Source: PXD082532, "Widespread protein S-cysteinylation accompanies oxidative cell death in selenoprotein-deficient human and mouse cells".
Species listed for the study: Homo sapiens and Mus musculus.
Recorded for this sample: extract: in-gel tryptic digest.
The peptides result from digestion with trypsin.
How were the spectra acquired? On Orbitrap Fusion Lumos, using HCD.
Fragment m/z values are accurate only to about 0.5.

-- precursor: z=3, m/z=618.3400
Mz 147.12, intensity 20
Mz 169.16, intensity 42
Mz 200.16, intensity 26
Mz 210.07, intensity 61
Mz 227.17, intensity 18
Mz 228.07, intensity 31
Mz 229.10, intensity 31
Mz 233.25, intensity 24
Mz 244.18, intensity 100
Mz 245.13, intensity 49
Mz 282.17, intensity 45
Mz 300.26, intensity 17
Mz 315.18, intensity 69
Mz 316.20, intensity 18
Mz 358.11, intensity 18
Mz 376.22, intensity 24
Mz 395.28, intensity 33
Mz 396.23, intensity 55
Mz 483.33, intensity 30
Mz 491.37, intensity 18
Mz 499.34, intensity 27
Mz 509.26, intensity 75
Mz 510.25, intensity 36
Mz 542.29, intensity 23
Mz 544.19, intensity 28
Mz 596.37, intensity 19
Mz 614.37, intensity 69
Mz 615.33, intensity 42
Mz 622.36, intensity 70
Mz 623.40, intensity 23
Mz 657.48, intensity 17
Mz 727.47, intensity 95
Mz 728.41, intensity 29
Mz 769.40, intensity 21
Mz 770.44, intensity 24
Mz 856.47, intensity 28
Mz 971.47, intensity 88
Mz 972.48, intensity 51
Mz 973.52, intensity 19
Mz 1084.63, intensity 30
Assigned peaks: 147.12 y1; 200.16 a2; 210.07 b2-H2O; 227.17 y2-NH3; 228.07 b2; 244.18 y2; 315.18 y3; 396.23 b4; 491.37 b5-H2O; 499.34 y5; 509.26 b5; 596.37 y6-H2O; 614.37 y6; 622.36 b6; 623.40 b6 isotope; 727.47 y7; 728.41 y7 isotope; 769.40 b7; 856.47 y8; 971.47 y9; 972.48 y9 isotope; 1084.63 y10
Match: (ac)-NAPAIIFIDELDAIAPK (0.85)
Mods: acetylation on the N-terminus
Molecular formula: C86H137N19O26
Share of listed intensity explained: 66%
Backbone bonds with an ion: 13 of 16
Protein match: Transitional endoplasmic reticulum ATPase (VCP, P55072)
Protein positions: 296-312
Taxon: Homo sapiens
Observed mass: 1851.998 Da
Order not shown by the fragments: N1-A2, P3-A4, A13-I14